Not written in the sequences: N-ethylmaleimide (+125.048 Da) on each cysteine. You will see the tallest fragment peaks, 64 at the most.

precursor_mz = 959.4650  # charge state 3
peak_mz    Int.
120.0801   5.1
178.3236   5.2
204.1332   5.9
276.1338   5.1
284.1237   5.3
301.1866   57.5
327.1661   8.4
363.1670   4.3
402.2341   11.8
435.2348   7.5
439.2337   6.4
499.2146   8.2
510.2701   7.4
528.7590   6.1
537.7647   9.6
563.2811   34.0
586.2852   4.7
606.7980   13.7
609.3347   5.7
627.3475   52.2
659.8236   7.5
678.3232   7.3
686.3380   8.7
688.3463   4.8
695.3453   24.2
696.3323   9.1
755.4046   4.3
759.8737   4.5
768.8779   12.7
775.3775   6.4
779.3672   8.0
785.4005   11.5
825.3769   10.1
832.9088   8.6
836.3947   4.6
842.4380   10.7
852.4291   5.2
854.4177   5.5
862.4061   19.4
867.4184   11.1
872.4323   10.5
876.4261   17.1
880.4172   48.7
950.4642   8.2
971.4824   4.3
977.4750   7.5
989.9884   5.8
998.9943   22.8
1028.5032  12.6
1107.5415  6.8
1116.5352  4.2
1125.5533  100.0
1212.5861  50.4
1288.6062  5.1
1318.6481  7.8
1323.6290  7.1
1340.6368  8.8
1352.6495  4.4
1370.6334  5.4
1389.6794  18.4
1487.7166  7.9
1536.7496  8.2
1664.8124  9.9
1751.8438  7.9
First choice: SPHLSGAETPPPFAFQSPGESQPQTPGK (prob. 99%)
Mods: none; Chemical formula: C128H190N34O42; Calculated monoisotopic mass: 2875.3777 Da; Precursor error: -1.6 ppm; Explained intensity: 90%; Backbone bonds with an ion: 19 of 27; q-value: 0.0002
Identified fragments: 120.0801 is immonium F; 204.1332 is y2; 276.1338 is int(FQ); 284.1237 is int(PGE); 301.1866 is y3; 327.1661 is int(PQT); 363.1670 is int(FQS); 402.2341 is y4; 435.2348 is b4; 439.2337 is int(PPPF); 499.2146 is int(PGESQ); 510.2701 is int(PPPFA); 528.7590 is b11-H2O 2+; 537.7647 is b11 2+; 563.2811 is y11 2+; 586.2852 is b12 2+; 606.7980 is y12 2+; 609.3347 is y6-H2O; 627.3475 is y6; 659.8236 is b13 2+; 678.3232 is int(PFAFQS); 686.3380 is b14-H2O 2+; 688.3463 is int(PPFAFQ); 695.3453 is b14 2+; 755.4046 is y7; 759.8737 is b15-H2O 2+; 768.8779 is b15 2+; 779.3672 is b8; 832.9088 is b16 2+; 842.4380 is y8; 862.4061 is b9-H2O; 867.4184 is b17-H2O 2+; 876.4261 is b17 2+; 880.4172 is b9; 950.4642 is y18 2+; 971.4824 is y9; 977.4750 is b10; 989.9884 is y19-H2O 2+; 998.9943 is y19 2+; 1028.5032 is y10; 1107.5415 is y11-H2O; 1125.5533 is y11; 1212.5861 is y12; 1288.6062 is b25 2+; 1318.6481 is b13; 1323.6290 is y13-NH3; 1340.6368 is y13; 1389.6794 is b14; 1487.7166 is y14; 1536.7496 is b15; 1664.8124 is b16; 1751.8438 is b17

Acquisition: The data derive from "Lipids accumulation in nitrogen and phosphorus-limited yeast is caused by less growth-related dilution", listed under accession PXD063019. Species listed for the study: Yarrowia lipolytica and Rhodotorula toruloides. Recorded for this sample: strain: IFO0880; material: cells; method: label-free data-dependent acquisition, Orbitrap Fusion Lumos. Protease for the digest: trypsin. Ion dissociation was performed by HCD.